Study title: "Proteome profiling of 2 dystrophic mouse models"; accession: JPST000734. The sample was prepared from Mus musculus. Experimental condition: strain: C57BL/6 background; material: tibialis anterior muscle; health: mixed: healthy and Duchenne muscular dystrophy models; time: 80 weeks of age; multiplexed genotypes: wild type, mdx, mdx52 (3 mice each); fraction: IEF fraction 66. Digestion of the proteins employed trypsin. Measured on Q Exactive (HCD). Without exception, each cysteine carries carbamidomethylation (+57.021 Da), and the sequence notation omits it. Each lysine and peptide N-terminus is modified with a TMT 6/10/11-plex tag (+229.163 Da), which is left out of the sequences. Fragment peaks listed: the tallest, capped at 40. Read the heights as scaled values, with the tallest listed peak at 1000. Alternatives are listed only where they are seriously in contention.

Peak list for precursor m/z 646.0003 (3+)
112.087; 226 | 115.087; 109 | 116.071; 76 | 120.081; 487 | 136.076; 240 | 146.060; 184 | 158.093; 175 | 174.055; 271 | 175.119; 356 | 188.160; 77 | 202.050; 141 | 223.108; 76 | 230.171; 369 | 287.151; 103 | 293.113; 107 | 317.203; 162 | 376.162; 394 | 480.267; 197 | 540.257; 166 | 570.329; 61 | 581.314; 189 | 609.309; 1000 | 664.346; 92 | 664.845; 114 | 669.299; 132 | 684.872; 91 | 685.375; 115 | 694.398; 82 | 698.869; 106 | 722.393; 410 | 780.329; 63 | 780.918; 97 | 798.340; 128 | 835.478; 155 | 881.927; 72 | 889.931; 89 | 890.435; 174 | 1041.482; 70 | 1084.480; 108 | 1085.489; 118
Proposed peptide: SYEIIFREEFW[+31.9898]R
Confidence: 90%
Monoisotopic mass: 1934.9730 Da
Backbone bonds with an ion: 9 of 11
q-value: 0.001
Protein: Basement membrane-specific heparan sulfate proteoglycan core protein (Hspg2, Q05793)
Neutral mass: 1934.979 Da
Order not fixed by the main ion series: F6-R7, F10-W11
Peak labels: 175.119 = y1, 540.257 = y3, 669.299 = y4, 798.340 = y5, 664.346 = y9++, 317.203 = b1, 480.267 = b2, 609.309 = b3, 722.393 = b4, 835.478 = b5, 698.869 = b9++, 158.093 = y1-NH3, 376.162 = y2-NH3, 780.329 = y5-H2O, 1084.480 = y7-NH3, 581.314 = a3, 694.398 = a4, 293.113 = internal YE, 112.087 = Imm-R-NH3, 120.081 = Imm-F, 136.076 = Imm-Y, 230.171 = whole tag, 664.845 = y9++ M+1, 1085.489 = y7-NH3 M+1